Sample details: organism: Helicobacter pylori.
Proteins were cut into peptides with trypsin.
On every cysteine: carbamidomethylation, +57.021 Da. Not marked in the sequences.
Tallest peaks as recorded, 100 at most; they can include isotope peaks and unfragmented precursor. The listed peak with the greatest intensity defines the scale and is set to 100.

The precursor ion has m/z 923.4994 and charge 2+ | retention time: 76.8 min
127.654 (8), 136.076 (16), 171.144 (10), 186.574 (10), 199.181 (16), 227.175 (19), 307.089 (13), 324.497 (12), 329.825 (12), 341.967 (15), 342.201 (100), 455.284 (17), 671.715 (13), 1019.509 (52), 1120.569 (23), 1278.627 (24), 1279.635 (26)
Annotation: y9 = 1019.509, y10 = 1120.569, y12 = 1278.627, b2 = 227.175, b3 = 342.201, b4 = 455.284, a2 = 199.181, y12 isotope = 1279.635
Ranked matches:
1. LIDIISATPETVDSLMK | 90%
Mods: none; Monoisotopic mass: 1844.9805 Da; Precursor mass error: +2.0 ppm; Matched intensity: 72%; Cleavages seen: 6 of 16; From protein: Small ribosomal subunit protein uS10 (rpsJ, P66328); Residues: 71-87